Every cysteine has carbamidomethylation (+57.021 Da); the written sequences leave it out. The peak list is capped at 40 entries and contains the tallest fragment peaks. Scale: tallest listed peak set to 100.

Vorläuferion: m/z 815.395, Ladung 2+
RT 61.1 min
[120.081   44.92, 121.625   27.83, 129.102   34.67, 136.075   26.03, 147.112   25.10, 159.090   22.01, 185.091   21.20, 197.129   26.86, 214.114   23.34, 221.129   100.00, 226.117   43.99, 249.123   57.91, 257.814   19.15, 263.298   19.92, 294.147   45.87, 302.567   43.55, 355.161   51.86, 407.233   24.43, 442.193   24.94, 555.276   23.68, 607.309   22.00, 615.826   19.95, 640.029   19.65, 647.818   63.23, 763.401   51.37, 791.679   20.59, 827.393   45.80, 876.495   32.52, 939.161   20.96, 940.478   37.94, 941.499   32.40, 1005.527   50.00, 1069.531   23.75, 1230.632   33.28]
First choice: TFSPQEISSM[+15.9949]VLM[+15.9949]K
Confidence: secure, 99%
Next best: none
Modified residues: oxidation on M10 and oxidation on M13
Chemical formula: C70H116N16O24S2
Explained intensity: 63%
Bond coverage: 8 of 13
Interpreted peaks:
y1 +K	147.11
y2 +M[+15.9949]	294.15
y3 +L	407.23
y7	827.39
y8 +I	940.48
y9 +E	1069.53
y11++ +PQ	647.82
b2 +TF	249.12
y1-H2O	129.10
y7-CH4SO	763.40
y9-CH4SO	1005.53
y11-CH4SO	1230.63
a2	221.13
int. PQE	355.16
int. SPQE	442.19
int. PQEIS	555.28
immonium F	120.08

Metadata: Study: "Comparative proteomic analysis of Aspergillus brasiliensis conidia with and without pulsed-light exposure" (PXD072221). The sample was obtained from Aspergillus brasiliensis CBS 101740. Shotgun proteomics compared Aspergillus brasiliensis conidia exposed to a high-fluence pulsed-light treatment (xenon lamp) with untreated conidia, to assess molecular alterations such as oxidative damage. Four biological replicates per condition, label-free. Experimental condition: strain: CBS 101740; material: conidia; treatment: pulsed light; dose: 1.24 J/cm2. The protein sample was treated with trypsin for digestion. Instrument for these spectra: Q Exactive HF.